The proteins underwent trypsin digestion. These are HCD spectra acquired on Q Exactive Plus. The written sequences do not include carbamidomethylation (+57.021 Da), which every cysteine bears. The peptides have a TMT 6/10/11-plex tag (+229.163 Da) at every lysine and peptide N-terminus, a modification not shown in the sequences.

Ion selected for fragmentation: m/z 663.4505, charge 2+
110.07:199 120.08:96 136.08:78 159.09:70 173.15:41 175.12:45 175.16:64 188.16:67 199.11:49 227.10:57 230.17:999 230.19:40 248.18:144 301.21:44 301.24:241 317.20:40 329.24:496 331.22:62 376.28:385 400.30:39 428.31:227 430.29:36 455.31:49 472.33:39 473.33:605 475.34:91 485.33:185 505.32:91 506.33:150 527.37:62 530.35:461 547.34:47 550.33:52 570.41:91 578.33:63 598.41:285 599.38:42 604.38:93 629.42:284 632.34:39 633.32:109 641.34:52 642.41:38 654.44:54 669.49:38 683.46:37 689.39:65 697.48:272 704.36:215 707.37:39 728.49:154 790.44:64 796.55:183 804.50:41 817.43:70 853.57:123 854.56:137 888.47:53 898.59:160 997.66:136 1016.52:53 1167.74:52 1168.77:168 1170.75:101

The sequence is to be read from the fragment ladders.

Precursor m/z 663.4505, charge 2+, neutral mass 1324.886 Da.

y ladder (C-terminus first), start = water + proton (19.018):
y1 376.28: +357.26 = K(+229.16)
y2 473.33: +97.05 = P
y3 530.35: +57.02 = G
y4 629.42: +99.07 = V
y5 728.49: +99.07 = V
y7 898.59: +170.10 = maybe A + V, or G + L/I; order not shown
y8 997.66: +99.07 = V
Mass difference, last y ion to MH+: 328.23 = V with the terminal +229.16

For the b series, read from the N-terminus and start from a proton (1.007):
b1 329.24: +328.23 = V with the terminal +229.16
b2 428.31: +99.07 = V
b3 485.33: +57.02 = G
b4 598.41: +113.08 = L/I
b5 697.48: +99.07 = V
b6 796.55: +99.07 = V
b7 853.57: +57.02 = G
Mass difference, last b ion to MH+ minus H2O: 454.31 = maybe K(+229.16) + P; order not shown

VVGLVVGPK matches; calculated mass 1324.885 Da. These steps cannot tell L from I.

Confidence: 0.99
Marked peaks:
230.17 cleaved tag
301.24 a1
329.24 b1
376.28 y1
428.31 b2
455.31 y2-H2O
473.33 y2
485.33 b3
530.35 y3
570.41 a4
598.41 b4
629.42 y4
654.44 precursor-H2O++
669.49 a5
697.48 b5
728.49 y5
796.55 b6
853.57 b7
898.59 y7
997.66 y8
Probably co-isolated: SMGGAAIAPPTSLVEK, charge 3, m/z 663.05; its peaks: y2 505.32, y3 604.38, b5 633.32, b6 704.36, y5 804.50